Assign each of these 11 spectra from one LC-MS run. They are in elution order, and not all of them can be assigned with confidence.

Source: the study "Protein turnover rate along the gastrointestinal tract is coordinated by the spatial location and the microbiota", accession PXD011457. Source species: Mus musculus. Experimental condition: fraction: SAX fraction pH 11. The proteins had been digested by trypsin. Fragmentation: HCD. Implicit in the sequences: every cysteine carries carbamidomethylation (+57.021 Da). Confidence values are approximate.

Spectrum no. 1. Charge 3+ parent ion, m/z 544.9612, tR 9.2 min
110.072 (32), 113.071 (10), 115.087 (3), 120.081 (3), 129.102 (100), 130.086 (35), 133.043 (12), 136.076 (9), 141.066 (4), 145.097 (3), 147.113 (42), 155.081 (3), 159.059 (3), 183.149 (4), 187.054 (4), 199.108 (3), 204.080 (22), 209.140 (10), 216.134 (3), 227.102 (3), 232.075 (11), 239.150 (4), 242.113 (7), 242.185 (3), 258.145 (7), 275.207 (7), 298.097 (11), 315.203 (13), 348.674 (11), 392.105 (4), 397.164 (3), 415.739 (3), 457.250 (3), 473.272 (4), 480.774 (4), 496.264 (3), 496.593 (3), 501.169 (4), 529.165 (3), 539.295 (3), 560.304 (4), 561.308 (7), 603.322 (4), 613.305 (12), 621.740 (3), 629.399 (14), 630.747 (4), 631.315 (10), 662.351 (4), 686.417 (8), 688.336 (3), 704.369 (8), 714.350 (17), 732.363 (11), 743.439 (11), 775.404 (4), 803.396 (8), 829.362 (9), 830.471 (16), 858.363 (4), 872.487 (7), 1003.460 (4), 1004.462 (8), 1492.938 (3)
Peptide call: VRSGGSSTASGGPGSLKK
Assignment confidence: 0.99
Mass error: +1.6 ppm
Residues the ladder does not order: V1-G5, P13-L16
Identified fragments: y1-H2O (129.102); y1 (147.113); y1-NH3 (130.086); b8-H2O (714.350); y9 (830.471); y6 (629.399); y6++ (315.203); b7-H2O (613.305); b8 (732.363); y8 (743.439); b7 (631.315); y7 (686.417); a8 (704.369); b9 (803.396); y2 (275.207); int PGS (242.113); int GSL (258.145); a9 (775.404); b2-NH3 (239.150); a7 (603.322); b5 (457.250); y9++ (415.739)

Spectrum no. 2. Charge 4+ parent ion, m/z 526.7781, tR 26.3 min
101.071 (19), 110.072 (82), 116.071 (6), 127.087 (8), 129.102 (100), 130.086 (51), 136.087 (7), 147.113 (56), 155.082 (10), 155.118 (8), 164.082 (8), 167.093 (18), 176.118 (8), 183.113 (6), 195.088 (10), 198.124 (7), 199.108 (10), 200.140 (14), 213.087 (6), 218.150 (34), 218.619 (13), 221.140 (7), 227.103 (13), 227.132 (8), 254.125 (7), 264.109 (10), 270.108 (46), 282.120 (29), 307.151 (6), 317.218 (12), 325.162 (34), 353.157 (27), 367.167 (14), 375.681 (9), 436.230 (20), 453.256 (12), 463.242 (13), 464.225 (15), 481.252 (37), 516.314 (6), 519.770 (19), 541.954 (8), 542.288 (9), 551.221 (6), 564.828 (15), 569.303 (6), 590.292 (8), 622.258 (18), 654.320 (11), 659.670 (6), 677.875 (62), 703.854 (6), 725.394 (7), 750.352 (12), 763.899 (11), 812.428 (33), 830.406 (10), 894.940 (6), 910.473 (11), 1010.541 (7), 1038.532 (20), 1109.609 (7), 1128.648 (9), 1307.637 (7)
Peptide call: KASGHPGDPESQQRLAQVAK
Assignment confidence: 0.99
Mass error: +0.6 ppm
Residues the ladder does not order: K1-A2, S3-H5, G7-D8, P9-E10, S11-L15
Identified fragments: y1-H2O (129.102); imm. H (110.072); y12++ (677.875); y1 (147.113); y1-NH3 (130.086); int PGD (270.108); b5 (481.252); y2 (218.150); y15++ (812.428); int SGH (282.120); int ASGH (353.157); imm. Q (101.071); int GH-CO (167.093); y10++ (564.828); b5-NH3 (464.225); b2 (200.140); b8-NH3++ (367.167); b5-H2O (463.242); int PE (227.103); a5 (453.256); y3 (317.218); b8 (750.352); y14++ (763.899); int PG (155.082); int GH (195.088); int SGH-H2O (264.109); b16++ (830.406); int PE-CO (199.108); y10 (1128.648); b8++ (375.681); y15+++ isotope (542.288); y15+++ (541.954); int PG-CO (127.087); b2-NH3 (183.113); y5 (516.314); int DP (213.087)

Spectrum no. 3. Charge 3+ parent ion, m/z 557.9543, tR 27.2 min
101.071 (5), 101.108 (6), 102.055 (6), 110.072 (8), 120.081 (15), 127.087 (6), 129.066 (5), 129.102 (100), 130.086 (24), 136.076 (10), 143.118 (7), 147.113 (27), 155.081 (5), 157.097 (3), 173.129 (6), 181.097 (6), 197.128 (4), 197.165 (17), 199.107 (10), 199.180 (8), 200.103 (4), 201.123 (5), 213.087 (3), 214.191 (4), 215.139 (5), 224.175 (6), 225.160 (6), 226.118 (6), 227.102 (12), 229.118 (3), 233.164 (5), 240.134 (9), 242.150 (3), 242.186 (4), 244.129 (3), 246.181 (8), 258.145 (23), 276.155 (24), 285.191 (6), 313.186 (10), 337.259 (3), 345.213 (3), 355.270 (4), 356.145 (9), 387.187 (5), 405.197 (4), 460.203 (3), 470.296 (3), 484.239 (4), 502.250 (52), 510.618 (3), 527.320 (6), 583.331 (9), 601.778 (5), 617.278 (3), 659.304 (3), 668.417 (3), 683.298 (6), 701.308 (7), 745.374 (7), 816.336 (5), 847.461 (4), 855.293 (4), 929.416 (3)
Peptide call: KLLDGPSTDKDPEEK
Assignment confidence: 0.99
Mass error: +2.9 ppm
Residues the ladder does not order: K1-L2, P6-D9
Identified fragments: y1-H2O (129.102); y4 (502.250); y1 (147.113); y2 (276.155); y1-NH3 (130.086); y2-H2O (258.145); int PEE (356.145); y6 (745.374); imm. E (102.055); b2-NH3 (225.160); a1 (101.108); b2-H2O (224.175); b5 (527.320); y3-H2O (387.187); y11++ (601.778); b2 (242.186); b3 (355.270); a2 (214.191); y4-H2O (484.239); y3 (405.197); y5 (617.278); b3-H2O (337.259); b4 (470.296); int TDKD (460.203)

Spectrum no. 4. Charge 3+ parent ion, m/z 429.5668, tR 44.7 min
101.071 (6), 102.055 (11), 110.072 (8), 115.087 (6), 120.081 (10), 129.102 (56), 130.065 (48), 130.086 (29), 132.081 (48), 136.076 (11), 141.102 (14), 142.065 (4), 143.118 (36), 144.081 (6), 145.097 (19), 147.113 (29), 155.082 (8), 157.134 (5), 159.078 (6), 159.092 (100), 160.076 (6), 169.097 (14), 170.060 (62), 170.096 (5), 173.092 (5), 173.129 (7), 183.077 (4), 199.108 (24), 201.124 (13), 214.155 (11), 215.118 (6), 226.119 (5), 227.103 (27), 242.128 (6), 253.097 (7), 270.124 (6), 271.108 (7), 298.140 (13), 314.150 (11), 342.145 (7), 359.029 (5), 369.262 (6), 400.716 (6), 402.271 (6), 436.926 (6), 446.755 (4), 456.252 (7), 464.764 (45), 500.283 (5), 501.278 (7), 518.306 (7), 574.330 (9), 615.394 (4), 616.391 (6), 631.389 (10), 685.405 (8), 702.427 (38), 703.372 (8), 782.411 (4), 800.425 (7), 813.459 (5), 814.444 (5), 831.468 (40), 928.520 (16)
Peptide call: WTAPEAIRTNK
Assignment confidence: 0.99
Mass error: +0.5 ppm
Residues the ladder does not order: W1-T2, R8-N10
Identified fragments: imm. W (159.092); y1-H2O (129.102); y8++ (464.764); y7 (831.468); y6 (702.427); y1 (147.113); y1-NH3 (130.086); y8 (928.520); int APE (298.140); imm. E (102.055); y5 (631.389); y6-NH3 (685.405); y4 (518.306); y8-NH3++ (456.252); y4-NH3 (501.278); b2-H2O (270.124); y3-NH3++ (173.092); y7-NH3 (814.444); y7-H2O (813.459); y9++ (500.283)

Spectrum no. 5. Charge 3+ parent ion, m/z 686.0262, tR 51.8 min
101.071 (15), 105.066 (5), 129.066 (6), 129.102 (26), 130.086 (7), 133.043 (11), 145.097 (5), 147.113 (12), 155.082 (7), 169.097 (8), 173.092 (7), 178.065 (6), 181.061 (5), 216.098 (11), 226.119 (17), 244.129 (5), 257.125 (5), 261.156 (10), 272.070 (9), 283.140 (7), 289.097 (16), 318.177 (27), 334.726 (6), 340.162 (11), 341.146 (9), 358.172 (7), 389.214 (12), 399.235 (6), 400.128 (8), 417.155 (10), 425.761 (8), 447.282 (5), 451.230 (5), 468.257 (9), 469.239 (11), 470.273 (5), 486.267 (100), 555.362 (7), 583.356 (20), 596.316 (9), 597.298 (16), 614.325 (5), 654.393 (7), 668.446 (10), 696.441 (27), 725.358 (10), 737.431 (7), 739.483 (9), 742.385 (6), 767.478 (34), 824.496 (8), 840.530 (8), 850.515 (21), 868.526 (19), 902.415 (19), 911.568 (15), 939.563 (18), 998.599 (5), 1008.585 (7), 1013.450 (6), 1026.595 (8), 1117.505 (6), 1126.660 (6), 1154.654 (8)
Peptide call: LERALLATASQCQQPAGNK
Assignment confidence: 0.99
Mass error: +1.8 ppm
Residues the ladder does not order: L1-R3
Identified fragments: y5 (486.267); b7 (767.478); y3 (318.177); b6 (696.441); y1-H2O (129.102); b8-H2O (850.515); b5 (583.356); y8 (902.415); b8 (868.526); b9 (939.563); int QP (226.119); y6-NH3 (597.298); int QC (289.097); imm. Q (101.071); a9 (911.568); y1 (147.113); y4 (389.214); int SQ (216.098); imm. C(cam) (133.043); int PAGN (340.162); y5-NH3 (469.239); y2 (261.156); int QCQ (417.155); y7-NH3 (725.358); a6 (668.446); a7 (739.483); int PA (169.097); a8 (840.530); b11 (1154.654); b10 (1026.595); b8-H2O++ (425.761); b10-H2O (1008.585); a5 (555.362); int AT-H2O (155.082); y1-NH3 (130.086); int AT (173.092); y10 (1117.505); y7 (742.385); int AG (129.066); b3 (399.235); a11 (1126.660); y9-NH3 (1013.450); b4 (470.273); a10 (998.599); y6 (614.325); int AT-CO (145.097); y2-NH3 (244.129); int QQ (257.125)

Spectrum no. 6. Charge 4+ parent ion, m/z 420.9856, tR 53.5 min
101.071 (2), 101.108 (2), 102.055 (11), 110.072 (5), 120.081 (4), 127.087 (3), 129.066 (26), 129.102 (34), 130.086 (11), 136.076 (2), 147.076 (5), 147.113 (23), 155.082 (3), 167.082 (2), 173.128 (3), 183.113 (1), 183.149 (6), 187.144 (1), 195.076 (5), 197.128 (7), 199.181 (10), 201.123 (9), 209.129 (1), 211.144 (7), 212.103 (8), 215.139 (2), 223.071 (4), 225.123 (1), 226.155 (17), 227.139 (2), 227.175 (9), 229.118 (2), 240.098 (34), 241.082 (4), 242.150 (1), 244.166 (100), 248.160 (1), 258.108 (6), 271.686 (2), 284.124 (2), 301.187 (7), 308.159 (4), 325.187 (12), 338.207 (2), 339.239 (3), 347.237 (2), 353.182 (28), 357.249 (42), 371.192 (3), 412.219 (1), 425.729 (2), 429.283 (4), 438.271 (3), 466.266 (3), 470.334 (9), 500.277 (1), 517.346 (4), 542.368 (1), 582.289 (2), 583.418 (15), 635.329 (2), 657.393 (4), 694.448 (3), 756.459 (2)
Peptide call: VEGDIKGPEVDIKGPK
Assignment confidence: 0.45
Not ruled out: VEGDLKGPEVDIKGPK 0.45
Identified fragments (first sequence): y2 (244.166); y1-H2O (129.102); y1 (147.113); y2-H2O (226.155); imm. E (102.055); y1-NH3 (130.086); a2 (201.123); y3 (301.187); y6 (657.393); y4 (429.283); b2 (229.118); y5++ (271.686); imm. K (101.108); int GPE (284.124); y7 (756.459); y2-NH3 (227.139); int KGPE (412.219); y5 (542.368)
Probably mixed in: EQLILPK (2+), giving b2 (258.108); y3 (357.249); b3 (371.192); y4 (470.334); y5 (583.418)

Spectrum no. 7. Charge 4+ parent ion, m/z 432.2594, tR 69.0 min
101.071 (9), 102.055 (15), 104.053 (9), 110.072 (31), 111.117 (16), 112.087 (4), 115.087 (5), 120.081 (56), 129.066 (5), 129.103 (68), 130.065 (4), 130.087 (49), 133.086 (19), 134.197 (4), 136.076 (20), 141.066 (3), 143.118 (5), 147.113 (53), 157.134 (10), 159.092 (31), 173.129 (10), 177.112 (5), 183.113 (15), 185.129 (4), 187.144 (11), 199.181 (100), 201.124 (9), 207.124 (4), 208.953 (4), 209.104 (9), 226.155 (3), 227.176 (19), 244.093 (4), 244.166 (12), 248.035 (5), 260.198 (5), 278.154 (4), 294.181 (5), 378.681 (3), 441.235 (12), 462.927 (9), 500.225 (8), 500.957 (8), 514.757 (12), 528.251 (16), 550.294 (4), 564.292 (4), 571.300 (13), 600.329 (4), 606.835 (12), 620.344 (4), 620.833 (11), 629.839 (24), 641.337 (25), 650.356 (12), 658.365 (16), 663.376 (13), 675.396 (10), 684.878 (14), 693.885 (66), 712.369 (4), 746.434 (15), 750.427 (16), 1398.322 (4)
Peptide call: ILIANRGEIACRVIK
Assignment confidence: 0.99
Mass error: +0.1 ppm
Residues the ladder does not order: N5-I9, C11-V13
Identified fragments: a2 (199.181); y1-H2O (129.103); y12++ (693.885); y1 (147.113); y1-NH3 (130.087); b2 (227.176); y11++ (658.365); y13++ (750.427); y6 (746.434); imm. E (102.055); y12-H2O++ (684.878); y5 (675.396); y12+++ (462.927); y2 (260.198); imm. R-NH3 (112.087)

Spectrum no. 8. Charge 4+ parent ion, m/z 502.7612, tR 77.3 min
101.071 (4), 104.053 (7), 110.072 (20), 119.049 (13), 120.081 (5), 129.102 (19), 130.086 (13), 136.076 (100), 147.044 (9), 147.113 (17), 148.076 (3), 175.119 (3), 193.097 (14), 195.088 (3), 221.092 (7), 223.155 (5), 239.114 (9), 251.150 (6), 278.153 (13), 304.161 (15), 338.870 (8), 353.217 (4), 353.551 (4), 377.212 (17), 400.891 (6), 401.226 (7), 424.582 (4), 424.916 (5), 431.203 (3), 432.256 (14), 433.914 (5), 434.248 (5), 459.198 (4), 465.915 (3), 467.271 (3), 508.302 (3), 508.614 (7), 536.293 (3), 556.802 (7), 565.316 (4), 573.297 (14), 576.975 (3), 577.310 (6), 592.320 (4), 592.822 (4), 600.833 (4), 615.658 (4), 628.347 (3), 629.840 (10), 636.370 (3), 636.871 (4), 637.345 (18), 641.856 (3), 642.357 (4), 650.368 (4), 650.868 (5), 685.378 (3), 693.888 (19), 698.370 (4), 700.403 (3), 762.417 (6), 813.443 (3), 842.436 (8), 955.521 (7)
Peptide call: YGYTHLSAGELLRDERK
Assignment confidence: 0.90
Mass error: -0.8 ppm
Residues the ladder does not order: Y3-T4, S7-D14, E15-R16
Identified fragments: imm. Y (136.076); imm. H (110.072); y12++ (693.888); y1-H2O (129.102); y11++ (637.345); y1 (147.113); y3 (432.256); a2 (193.097); y1-NH3 (130.086); int TH (239.114); b2 (221.092); y13+++ (508.614); y13++ (762.417); int HL (251.150); int HL-CO (223.155); y16+++ (615.658); int GYTH (459.198); y5-H2O (685.378)

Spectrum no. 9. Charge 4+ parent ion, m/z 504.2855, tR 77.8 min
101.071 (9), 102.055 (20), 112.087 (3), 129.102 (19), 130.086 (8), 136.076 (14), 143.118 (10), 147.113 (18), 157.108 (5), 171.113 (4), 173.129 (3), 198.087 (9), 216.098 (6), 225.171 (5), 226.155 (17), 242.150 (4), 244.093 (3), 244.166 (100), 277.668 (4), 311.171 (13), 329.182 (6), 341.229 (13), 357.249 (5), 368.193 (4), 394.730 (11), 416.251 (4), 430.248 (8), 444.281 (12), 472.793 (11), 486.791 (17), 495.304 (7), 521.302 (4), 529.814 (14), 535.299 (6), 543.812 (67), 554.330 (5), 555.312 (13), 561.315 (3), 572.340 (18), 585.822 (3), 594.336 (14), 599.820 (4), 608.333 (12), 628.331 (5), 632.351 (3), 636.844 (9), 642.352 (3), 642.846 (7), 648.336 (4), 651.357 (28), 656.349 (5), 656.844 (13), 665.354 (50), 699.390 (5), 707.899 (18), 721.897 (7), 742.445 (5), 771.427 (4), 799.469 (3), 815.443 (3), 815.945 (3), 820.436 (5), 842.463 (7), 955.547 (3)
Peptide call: RIAYGARALNEGGLQSIPK
Assignment confidence: 0.99
Mass error: +0.5 ppm
Residues the ladder does not order: R1-A3, Y4-G5
Identified fragments: y2 (244.166); b10++ (543.812); b13++ (665.354); imm. E (102.055); y1-H2O (129.102); y1 (147.113); y5 (572.340); b9++ (486.791); y2-H2O (226.155); imm. Y (136.076); y5-NH3 (555.312); b13-NH3++ (656.844); b3 (341.229); int LQS-H2O (311.171); b11++ (608.333); y4 (444.281); b7++ (394.730); int GL-CO (143.118); imm. Q (101.071); b12++ (636.844); int QS-H2O (198.087); y1-NH3 (130.086); b8++ (430.248); b14++ (721.897); b8-NH3 (842.463); b10-NH3++ (535.299); int LQS (329.182); int QS (216.098); b13-H2O++ (656.349); b12-NH3++ (628.331); y5-H2O (554.330); y7 (742.445); y3 (357.249); b16-H2O++ (820.436); y5-H2O++ (277.668); b11-NH3++ (599.820); int GL (171.113); int LQ (242.150); b7-NH3 (771.427); y8 (799.469); b6 (632.351); b9-NH3 (955.547); int NE (244.093); b5 (561.315); imm. R-NH3 (112.087)

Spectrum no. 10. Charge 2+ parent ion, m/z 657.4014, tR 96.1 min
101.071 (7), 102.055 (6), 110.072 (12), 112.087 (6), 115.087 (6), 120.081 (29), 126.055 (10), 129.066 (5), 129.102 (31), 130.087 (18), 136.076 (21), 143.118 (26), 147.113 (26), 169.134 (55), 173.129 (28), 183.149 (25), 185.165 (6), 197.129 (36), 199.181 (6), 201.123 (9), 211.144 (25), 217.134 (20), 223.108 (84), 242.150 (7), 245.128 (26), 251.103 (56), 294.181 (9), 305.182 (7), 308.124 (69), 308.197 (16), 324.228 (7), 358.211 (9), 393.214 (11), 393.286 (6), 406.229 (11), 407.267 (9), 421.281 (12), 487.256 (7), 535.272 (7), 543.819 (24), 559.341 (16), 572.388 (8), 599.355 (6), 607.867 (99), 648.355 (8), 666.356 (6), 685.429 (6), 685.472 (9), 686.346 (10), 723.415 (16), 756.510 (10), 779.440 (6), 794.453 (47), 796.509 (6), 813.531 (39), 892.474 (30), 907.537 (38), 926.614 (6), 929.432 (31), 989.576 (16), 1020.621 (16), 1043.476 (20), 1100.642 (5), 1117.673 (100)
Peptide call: VPPLIASFVRSK
Assignment confidence: 0.99
Mass error: +1.2 ppm
Residues the ladder does not order: S7-S11
Identified fragments: y10 (1117.673); y11++ (607.867); a2 (169.134); y7 (794.453); y8 (907.537); b2 (197.129); y1-H2O (129.102); imm. F (120.081); y1 (147.113); y1-NH3 (130.087); int PPL (308.197); y6 (723.415); y9 (1020.621); y10++ (559.341); int PPLI (421.281); b3 (294.181); b4 (407.267); int PLI (324.228); imm. R-NH3 (112.087); y11-NH3++ (599.355); y10-NH3 (1100.642)

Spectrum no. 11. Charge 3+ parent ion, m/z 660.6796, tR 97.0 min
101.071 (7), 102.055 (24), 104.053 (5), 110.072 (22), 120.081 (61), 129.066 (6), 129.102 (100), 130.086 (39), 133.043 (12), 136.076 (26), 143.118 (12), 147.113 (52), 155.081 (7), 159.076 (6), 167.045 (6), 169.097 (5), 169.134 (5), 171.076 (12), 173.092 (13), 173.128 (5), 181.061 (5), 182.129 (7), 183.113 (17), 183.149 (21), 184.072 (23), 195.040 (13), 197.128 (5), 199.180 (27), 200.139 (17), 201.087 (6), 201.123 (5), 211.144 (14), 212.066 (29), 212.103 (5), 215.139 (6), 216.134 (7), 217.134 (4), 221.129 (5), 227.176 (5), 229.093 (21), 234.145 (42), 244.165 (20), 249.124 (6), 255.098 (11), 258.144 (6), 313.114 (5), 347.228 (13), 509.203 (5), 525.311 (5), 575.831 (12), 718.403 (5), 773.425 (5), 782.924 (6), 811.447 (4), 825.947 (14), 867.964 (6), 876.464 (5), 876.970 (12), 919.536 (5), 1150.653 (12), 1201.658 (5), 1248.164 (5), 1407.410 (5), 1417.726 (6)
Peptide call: NNTSENGLTGRLQTFLSK
Assignment confidence: 0.90
Mass error: +4.9 ppm
Residues the ladder does not order: S4-L8, G10-F15
Identified fragments: y1-H2O (129.102); imm. F (120.081); y1 (147.113); y2 (234.145); y1-NH3 (130.086); b2-NH3 (212.066); imm. E (102.055); b2 (229.093); y15++ (825.947); y3 (347.228); y10 (1150.653); y10++ (575.831); imm. Q (101.071); y2-H2O (216.134); y16++ (876.464); b3-NH3 (313.114); y14-H2O++ (773.425); y9++ (525.311)